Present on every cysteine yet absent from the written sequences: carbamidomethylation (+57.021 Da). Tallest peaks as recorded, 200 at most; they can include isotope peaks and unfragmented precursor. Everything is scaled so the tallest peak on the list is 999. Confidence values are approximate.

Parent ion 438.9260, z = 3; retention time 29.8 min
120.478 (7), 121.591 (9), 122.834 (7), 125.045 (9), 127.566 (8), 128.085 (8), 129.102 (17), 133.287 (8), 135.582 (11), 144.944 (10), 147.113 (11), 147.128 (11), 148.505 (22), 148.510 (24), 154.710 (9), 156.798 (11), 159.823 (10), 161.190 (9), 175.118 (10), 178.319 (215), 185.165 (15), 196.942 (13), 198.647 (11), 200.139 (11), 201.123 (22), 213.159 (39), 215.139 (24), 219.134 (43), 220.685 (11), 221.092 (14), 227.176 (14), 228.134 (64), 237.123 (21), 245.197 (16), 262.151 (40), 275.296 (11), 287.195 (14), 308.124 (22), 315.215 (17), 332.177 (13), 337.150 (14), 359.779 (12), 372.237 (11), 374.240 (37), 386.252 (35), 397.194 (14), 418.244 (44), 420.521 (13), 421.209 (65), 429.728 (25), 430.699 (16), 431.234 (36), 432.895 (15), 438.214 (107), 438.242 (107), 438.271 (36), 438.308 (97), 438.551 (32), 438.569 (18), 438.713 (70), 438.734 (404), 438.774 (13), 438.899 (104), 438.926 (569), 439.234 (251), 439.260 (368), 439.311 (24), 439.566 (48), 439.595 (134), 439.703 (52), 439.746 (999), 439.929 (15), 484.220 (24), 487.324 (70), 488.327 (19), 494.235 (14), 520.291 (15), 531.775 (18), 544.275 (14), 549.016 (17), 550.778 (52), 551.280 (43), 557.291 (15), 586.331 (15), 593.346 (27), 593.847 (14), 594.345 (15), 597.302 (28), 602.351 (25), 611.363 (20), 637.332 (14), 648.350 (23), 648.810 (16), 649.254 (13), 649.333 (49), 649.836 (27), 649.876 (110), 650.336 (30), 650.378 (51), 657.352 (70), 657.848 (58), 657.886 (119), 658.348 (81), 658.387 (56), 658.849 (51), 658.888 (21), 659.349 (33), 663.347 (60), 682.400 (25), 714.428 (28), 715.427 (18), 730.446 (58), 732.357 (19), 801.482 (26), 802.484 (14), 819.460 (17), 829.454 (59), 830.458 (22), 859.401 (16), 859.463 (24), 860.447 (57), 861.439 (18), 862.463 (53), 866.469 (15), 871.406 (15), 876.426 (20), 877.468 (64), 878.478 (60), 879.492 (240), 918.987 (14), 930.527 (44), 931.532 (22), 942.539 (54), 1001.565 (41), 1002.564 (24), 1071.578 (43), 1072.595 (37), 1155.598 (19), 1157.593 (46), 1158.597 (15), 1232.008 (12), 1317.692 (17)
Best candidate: KVELDKAEAALK
Conf.: confident
Other candidates: none in contention
PTMs: none; Elemental formula: C58H103N15O19; Calculated mass: 1313.7555 Da; Mass error: +0.5 ppm; Explained intensity: 29%; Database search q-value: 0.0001; Precursor neutral mass: 1313.756 Da; Residues whose order the peaks leave open: K1-V2
Explained peaks: [(438.926, "p(3+)"), (439.260, "p(3+) iso1"), (439.595, "p(3+) iso2"), (657.886, "p(2+)"), (487.324, "c(4)"), (829.454, "z(8)"), (730.446, "y(7)"), (658.387, "p(2+) iso1"), (942.539, "z(9)"), (930.527, "c(8)"), (1071.578, "z(10)"), (1001.565, "c(9)"), (374.240, "c(3)"), (1072.595, "c(10)"), (386.252, "z(4)"), (714.428, "z(7)"), (593.346, "c(11)(2+)"), (801.482, "c(7)"), (602.351, "y(6)"), (1002.564, "c(9) iso1"), (830.458, "z(8)+H"), (931.532, "c(8) iso1"), (658.888, "p(2+) iso2"), (488.327, "c(4) iso1"), (715.427, "z(7) iso1"), (315.215, "z(3)"), (129.102, "y(1)-H2O"), (245.197, "c(2)"), (586.331, "z(6)"), (439.929, "p(3+) iso3"), (594.345, "c(11)(2+) iso2"), (593.847, "c(11)(2+) iso1"), (802.484, "c(7) iso1"), (147.113, "y(1)")]

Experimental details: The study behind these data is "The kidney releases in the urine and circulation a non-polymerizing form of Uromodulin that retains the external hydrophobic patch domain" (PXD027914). Experimental condition: organism: Homo sapiens; method: Orbitrap Fusion Lumos, trypsin digest, EThcD. The protease here was trypsin. The experiment used EThcD for fragmentation.